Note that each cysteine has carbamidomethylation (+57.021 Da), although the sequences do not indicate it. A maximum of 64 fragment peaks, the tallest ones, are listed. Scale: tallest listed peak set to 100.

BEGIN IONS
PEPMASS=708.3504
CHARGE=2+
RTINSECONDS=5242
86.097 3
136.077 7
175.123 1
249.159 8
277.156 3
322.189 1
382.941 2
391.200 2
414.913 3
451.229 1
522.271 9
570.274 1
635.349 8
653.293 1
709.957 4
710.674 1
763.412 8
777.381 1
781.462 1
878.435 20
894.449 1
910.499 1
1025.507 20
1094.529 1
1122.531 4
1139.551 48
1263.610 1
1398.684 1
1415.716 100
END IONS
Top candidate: YLNFDQIAEFR (prob. 0.99)
Elemental formula: C66H94N16O19 | Calculated mass: 1414.6881 Da | Observed mass: 1414.686 Da | Residues the ladder does not order: Y1-L2, F10-R11
Matched peaks: 86.097 (immonium L/I), 136.077 (immonium Y), 249.159 (a2), 277.156 (b2), 322.189 (y2), 391.200 (b3), 451.229 (y3), 522.271 (y4), 570.274 (y9++), 635.349 (y5), 653.293 (b5), 763.412 (y6), 878.435 (y7), 894.449 (b7), 1025.507 (y8), 1094.529 (b9), 1122.531 (y9-NH3), 1139.551 (y9)

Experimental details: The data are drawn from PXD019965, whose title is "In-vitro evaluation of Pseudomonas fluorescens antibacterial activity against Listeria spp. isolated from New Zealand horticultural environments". The sample under study is from Pseudomonas fluorescens. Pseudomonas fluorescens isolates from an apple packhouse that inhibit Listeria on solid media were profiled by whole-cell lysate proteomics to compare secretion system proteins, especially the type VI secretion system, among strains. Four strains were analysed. Recorded for this sample: material: cells; medium: BHI broth; time: 24 h growth; extract: whole-cell lysate, tryptic digest. Digestion of the proteins employed trypsin. The measurements were made on TripleTOF 6600.